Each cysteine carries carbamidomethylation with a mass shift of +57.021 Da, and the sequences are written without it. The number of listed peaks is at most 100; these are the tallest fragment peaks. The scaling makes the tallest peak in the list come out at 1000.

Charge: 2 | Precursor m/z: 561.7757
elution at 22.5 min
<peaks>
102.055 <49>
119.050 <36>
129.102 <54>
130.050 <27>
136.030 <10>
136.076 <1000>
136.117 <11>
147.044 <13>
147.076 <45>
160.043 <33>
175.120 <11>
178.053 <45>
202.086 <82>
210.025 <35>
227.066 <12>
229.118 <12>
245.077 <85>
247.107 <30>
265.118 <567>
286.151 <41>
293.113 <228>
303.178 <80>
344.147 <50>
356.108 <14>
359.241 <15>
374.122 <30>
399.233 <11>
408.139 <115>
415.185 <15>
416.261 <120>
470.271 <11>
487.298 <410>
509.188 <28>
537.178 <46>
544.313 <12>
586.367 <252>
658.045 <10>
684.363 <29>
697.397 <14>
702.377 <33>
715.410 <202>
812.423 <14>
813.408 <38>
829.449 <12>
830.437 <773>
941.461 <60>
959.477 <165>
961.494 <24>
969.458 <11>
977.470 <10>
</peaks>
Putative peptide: YEN[Deamidated]EVALRQ
How sure: 0.99
Modified residues: deamidation on N3 | Formula: C48H75N13O18 | Calculated monoisotopic mass: 1121.5353 Da | Matched intensity: 90% | Protein: Keratin, type I cytoskeletal 10 (KRT10, P13645) | Observed mass: 1121.537 Da | Stretches of unproven order: none
Marked peaks: immonium Y (136.076) | y(7) (830.437) | a(2) (265.118) | y(4) (487.298) | y(5) (586.367) | b(2) (293.113) | y(6) (715.410) | y(8) (959.477) | y(3) (416.261) | b(3) (408.139) | int. EN[Deamidated] (245.077) | y(2) (303.178) | y(8)-H2O (941.461) | int. N[Deamidated]EV (344.147) | immonium E (102.055) | b(4) (537.178) | y(1) (147.076) | y(2)-NH3 (286.151) | y(7)-NH3 (813.408) | int. EN[Deamidated]E (374.122) | a(4) (509.188) | y(1)-NH3 (130.050) | int. N[Deamidated]EVA (415.185) | y(7)-H2O (812.423) | y(6)-H2O (697.397) | int. EN[Deamidated]E-H2O (356.108) | int. EN[Deamidated]-H2O (227.066) | int. EV (229.118) | y(3)-NH3 (399.233) | y(4)-NH3 (470.271)

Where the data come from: Taxon: Homo sapiens. Which fragmentation method? HCD.